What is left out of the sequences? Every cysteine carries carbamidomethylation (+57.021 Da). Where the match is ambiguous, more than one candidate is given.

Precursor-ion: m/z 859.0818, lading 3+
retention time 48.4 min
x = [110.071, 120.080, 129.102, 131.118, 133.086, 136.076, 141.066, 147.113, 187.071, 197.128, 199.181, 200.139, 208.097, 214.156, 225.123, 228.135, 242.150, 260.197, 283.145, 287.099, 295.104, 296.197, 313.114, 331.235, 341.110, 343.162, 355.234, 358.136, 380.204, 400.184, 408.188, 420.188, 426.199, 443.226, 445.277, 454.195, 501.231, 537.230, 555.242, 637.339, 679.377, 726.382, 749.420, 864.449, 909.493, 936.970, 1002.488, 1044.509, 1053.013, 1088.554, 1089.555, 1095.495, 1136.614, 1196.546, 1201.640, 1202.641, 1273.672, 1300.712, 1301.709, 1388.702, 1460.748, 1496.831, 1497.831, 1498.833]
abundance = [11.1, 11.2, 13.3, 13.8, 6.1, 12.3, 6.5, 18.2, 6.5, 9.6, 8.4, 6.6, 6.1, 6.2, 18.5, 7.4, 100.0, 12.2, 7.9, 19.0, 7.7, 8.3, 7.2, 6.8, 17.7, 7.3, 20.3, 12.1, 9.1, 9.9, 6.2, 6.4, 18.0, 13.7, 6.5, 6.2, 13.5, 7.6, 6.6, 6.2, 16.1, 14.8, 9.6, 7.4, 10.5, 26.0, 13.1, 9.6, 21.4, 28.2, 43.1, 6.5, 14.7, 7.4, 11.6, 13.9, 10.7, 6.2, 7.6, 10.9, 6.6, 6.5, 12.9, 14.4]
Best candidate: AN[Deamidated]GNLTMGENLADHGGLMVSFNALK
Conf.: 0.98
Elemental formula: C109H175N31O37S2; Calculated monoisotopic mass: 2574.2207 Da; Precursor mass error: +1.1 ppm; Share of listed intensity explained: 36%; Backbone bonds with an ion: 14 of 24; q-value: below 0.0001
Matched peaks: y_1 = 147.113, y_2 = 260.197, y_3 = 331.235, y_4 = 445.277, y_6 = 679.377, y_8 = 909.493, y_11 = 1136.614, y_12 = 1273.672, y_12^2+ = 637.339, y_13 = 1388.702, y_18^2+ = 936.970, y_19^2+ = 1002.488, y_20^2+ = 1053.013, b_2 = 187.071, b_4 = 358.136, y_1-H2O = 129.102, b_4-NH3 = 341.110, b_5-NH3 = 454.195, b_6-NH3 = 555.242, int(GGL) = 228.135, int(N[Deamidated]GN) = 287.099, int(N[Deamidated]GNL) = 400.184, int(SFNA) = 420.188, H immonium = 110.071, F immonium = 120.080

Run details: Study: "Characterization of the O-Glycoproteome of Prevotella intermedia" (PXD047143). The sample under study is from Prevotella intermedia ATCC 25611 = DSM 20706. Experimental condition: strain: ATCC 25611. The proteins had been digested by trypsin. The data come from Orbitrap Fusion Lumos.